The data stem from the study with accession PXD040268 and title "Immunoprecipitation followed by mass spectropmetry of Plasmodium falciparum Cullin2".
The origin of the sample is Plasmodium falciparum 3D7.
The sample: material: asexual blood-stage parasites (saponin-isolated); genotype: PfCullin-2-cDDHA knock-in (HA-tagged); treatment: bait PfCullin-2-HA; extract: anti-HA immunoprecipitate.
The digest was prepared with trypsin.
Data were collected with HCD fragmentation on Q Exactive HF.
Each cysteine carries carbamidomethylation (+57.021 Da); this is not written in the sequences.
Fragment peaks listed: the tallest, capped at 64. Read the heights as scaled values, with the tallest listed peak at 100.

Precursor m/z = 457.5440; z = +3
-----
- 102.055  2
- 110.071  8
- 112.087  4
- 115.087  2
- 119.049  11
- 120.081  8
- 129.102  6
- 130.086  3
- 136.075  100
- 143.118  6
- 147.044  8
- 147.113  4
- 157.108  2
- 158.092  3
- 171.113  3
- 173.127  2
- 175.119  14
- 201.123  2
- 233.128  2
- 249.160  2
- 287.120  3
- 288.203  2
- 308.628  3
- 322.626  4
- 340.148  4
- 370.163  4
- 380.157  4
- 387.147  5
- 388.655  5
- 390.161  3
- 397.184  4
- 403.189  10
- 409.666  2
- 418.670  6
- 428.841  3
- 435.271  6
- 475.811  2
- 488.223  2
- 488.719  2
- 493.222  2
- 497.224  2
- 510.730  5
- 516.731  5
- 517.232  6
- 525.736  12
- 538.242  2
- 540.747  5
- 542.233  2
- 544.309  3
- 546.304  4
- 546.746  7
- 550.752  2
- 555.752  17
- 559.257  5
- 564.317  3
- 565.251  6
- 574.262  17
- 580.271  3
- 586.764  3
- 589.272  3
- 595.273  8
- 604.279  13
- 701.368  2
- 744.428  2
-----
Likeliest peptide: YPGSINHEFLR with a calcium ion in place of two protons (+37.947 Da) (unlocalised) (prob. 0.90)
Source protein: Ubiquitin-like protein, putative (PF3D7_0922100, Q8I2T2); Position in protein: 928-938; Organism: Plasmodium falciparum
Fragment annotation: {"immonium H": 110.07, "immonium R-NH3": 112.09, "immonium F": 120.08, "immonium Y": 136.08, "y1-H2O": 157.11, "y1-NH3": 158.09, "int. SI-CO": 173.13, "y1": 175.12, "int. SI": 201.12, "a2": 233.13, "y2": 288.20, "y5++": 370.16, "y10+++": 403.19, "y6-NH3++": 418.67, "y3": 435.27, "y9-H2O++": 546.75, "y9++": 555.75, "y10-H2O++": 595.27, "y10++": 604.28}